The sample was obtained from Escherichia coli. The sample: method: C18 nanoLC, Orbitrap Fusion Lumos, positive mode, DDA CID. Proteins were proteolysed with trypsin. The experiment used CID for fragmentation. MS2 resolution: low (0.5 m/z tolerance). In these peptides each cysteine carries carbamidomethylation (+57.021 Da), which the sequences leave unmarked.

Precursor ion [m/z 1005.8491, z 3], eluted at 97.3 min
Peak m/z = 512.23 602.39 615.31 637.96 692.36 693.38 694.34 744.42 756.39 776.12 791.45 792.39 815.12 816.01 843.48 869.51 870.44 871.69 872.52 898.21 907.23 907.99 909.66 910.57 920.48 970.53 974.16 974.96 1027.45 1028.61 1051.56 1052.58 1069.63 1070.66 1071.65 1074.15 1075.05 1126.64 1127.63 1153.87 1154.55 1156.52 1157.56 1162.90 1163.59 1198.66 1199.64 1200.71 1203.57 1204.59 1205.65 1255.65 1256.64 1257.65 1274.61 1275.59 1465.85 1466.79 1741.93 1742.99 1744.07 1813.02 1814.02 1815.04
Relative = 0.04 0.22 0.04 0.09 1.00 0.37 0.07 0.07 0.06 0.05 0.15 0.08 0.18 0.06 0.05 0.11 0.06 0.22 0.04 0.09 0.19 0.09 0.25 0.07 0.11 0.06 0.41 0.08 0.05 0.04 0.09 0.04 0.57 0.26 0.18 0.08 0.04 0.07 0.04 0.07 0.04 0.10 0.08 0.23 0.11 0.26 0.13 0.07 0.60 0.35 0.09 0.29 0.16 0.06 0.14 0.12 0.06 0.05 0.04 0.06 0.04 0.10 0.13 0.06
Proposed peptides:
- ILEPGM(ox)VLTVEPGLYIAPDAEVPEQYR (0.90)
Modified residues: oxidation on M6
Elemental formula: C137H215N31O43S
Theoretical neutral mass: 3014.5311 Da
Precursor error: -1.9 ppm
From protein: Xaa-Pro aminopeptidase (pepP, P15034)
Residues: 374-400
Taxon: Escherichia coli
Residues whose order the peaks leave open: I1-V7, P12-L14, P18-A20, P23-R27
Peak annotations: 692.36 -> y(5), 791.45 -> y(6), 920.48 -> y(7), 1203.57 -> y(10), 602.39 -> y(10)^2, 1274.61 -> y(11), 637.96 -> y(11)^2, 776.12 -> y(13)^2, 909.66 -> y(16)^2, 974.16 -> y(17)^2, 1074.15 -> y(19)^2, 756.39 -> b(7), 869.51 -> b(8), 970.53 -> b(9), 1069.63 -> b(10), 1198.66 -> b(11), 1465.85 -> b(14), 815.12 -> b(15)^2, 1741.93 -> b(16), 871.69 -> b(16)^2, 1813.02 -> b(17), 907.23 -> b(17)^2, 1162.90 -> b(22)^2, 1051.56 -> b(10)-18, 898.21 -> b(17)-18^2, 1153.87 -> b(22)-18^2, 693.38 -> y(5)+i, 792.39 -> y(6)+i, 870.44 -> b(8)+i, 1052.58 -> b(10)-18+i, 1070.66 -> b(10)+i, 1199.64 -> b(11)+i, 1204.59 -> y(10)+i, 1275.59 -> y(11)+i, 1466.79 -> b(14)+i, 1814.02 -> b(17)+i